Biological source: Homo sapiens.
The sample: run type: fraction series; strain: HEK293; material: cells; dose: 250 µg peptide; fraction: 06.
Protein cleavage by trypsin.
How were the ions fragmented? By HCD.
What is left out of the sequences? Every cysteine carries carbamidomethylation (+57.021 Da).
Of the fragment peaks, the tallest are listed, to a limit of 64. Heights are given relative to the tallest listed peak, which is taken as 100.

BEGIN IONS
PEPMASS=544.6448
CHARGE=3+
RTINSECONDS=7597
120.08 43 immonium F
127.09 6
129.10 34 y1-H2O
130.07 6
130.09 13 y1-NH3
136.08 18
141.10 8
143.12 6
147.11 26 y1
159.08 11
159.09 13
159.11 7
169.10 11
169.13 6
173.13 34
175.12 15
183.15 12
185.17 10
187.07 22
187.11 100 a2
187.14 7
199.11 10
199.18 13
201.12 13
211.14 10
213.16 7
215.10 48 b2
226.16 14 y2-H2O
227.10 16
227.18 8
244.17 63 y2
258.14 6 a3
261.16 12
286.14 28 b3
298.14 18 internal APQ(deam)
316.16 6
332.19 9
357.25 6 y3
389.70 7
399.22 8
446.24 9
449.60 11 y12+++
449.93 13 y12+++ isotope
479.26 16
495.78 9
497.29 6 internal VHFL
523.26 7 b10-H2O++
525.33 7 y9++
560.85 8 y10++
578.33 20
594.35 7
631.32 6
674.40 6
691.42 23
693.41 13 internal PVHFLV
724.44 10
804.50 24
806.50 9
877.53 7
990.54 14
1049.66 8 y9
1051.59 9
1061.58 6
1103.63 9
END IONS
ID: DVAPQ(deam)APVHFLVIPK
P(correct): 60%
Next best: DVAPQAPVHFLVIPK selected as M+1 [35%]
Deamidation and a 13C precursor both add about 1 Da.
Protein match: Adenosine 5'-monophosphoramidase HINT2 (HINT2, Q9BX68)
Location: 80-94